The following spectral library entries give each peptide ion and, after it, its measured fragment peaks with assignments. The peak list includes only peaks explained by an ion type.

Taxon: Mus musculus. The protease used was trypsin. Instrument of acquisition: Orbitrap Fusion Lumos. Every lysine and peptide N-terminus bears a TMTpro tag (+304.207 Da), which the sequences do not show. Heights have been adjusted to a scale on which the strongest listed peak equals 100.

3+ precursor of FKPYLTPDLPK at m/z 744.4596
120.081[5.4] immonium F
136.075[5.0] immonium Y
305.214[41.4] intact tag
314.134[3.5] internal-TPD
326.169[5.6] internal-PDL
424.287[8.5] a1
451.319[48.2] y1
452.282[18.3] b1
548.372[100.0] y2
661.455[26.5] y3
738.786[4.2] precursor-NH3 3+
776.485[5.4] y4
785.960[6.6] b8 2+
873.534[38.2] y5
884.582[34.4] b2
890.543[4.2] y10 2+
974.581[7.9] y6
1116.706[7.8] a4
1144.699[21.2] b4
1229.789[8.2] a5
1257.782[11.8] b5
1340.821[4.5] b6-H2O
1347.773[8.5] y9
1358.832[17.5] b6
ID confidence: 99%

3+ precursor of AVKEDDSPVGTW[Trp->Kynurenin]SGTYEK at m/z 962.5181
169.133[7.2] internal-PV-CO
197.128[3.8] internal-PV
305.214[37.6] intact tag
348.256[8.0] a1
376.252[41.0] b1
451.320[80.7] y1
454.314[4.2] b3 2+
475.320[20.8] b2
518.837[8.1] b4 2+
562.353[4.9] y2-H2O
580.362[47.0] y2
668.374[17.5] b7-H2O 2+
716.901[9.1] b8-H2O 2+
743.425[42.0] y3
844.474[19.1] y4
854.475[12.0] b11 2+
901.496[50.5] y5
907.624[6.8] b3
970.517[10.3] y6-H2O
988.528[58.5] y6
1013.033[4.4] b14-NH3 2+
1036.668[5.8] b4
1151.692[59.2] b5
1160.596[3.9] y7-H2O
1161.575[15.0] y7-NH3
1178.600[20.6] y7
1266.719[100.0] b6
1279.651[11.2] y8
1318.662[7.2] y9-H2O
1325.758[5.0] a7
1335.734[7.7] b7-H2O
1336.671[33.4] y9
1353.749[58.6] b7
1435.743[6.7] y10
1450.801[12.1] b8
1521.876[21.0] a9
1532.793[14.7] y11
1549.872[35.1] b9
1606.894[20.8] b10
1619.821[16.1] y12
1734.858[5.7] y13
1898.017[7.6] b12
ID confidence: 90%

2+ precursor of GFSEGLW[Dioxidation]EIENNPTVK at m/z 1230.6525
305.214[36.4] intact tag
348.120[7.0] internal-W[Dioxidation]E
362.236[22.0] b1
451.320[100.0] y1
461.203[5.0] internal-LW[Dioxidation]E
481.309[10.8] a2
491.293[5.5] b2-H2O
509.304[25.7] b2
596.337[13.8] b3
651.435[7.9] y3
697.382[10.4] a4
725.378[30.1] b4
748.488[77.5] y4
782.401[24.5] b5
862.532[12.6] y5
867.487[6.6] a6
895.485[21.6] b6
976.577[4.8] y6
1105.615[7.2] y7
1113.552[14.5] b7
1214.592[5.2] a8
1242.594[39.0] b8
1355.677[13.1] b9
1484.729[9.1] b10
1598.753[7.3] b11
1712.810[10.0] b12
ID confidence: 90%

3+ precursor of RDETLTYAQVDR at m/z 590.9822
112.087[7.7] immonium R-NH3
136.076[27.2] immonium Y
157.108[3.5] y1-H2O
158.092[11.1] y1-NH3
175.119[100.0] y1
200.103[7.7] internal-AQ
215.139[2.9] internal-TL
237.123[5.7] internal-TY-CO
265.118[5.1] internal-TY
273.119[13.6] y2-NH3
290.146[8.3] y2
305.214[9.1] intact tag
363.166[5.2] internal-YAQ
372.188[6.3] y3-NH3
394.715[2.7] b4-H2O 2+
499.262[3.5] y4-H2O
517.272[12.7] y4
559.314[9.7] b2-NH3
576.342[15.7] b2
584.977[3.4] precursor-H2O 3+
588.309[27.5] y5
677.390[8.1] a3
688.356[11.2] b3-NH3
705.385[14.2] b3
751.371[32.6] y6
789.404[16.8] b4-NH3
806.433[4.2] b4
852.418[29.8] y7
891.522[11.2] a5
902.485[3.6] b5-NH3
919.517[5.0] b5
965.500[13.3] y8
992.568[2.8] a6
1002.552[7.7] b6-H2O
1020.564[17.8] b6
1066.548[13.8] y9
1165.614[3.9] b7-H2O
1195.587[8.3] y10
1226.671[2.9] a8
1254.663[24.6] b8
1310.618[7.8] y11
1354.725[4.4] a9
1382.720[12.7] b9
1481.789[2.7] b10
ID confidence: 99%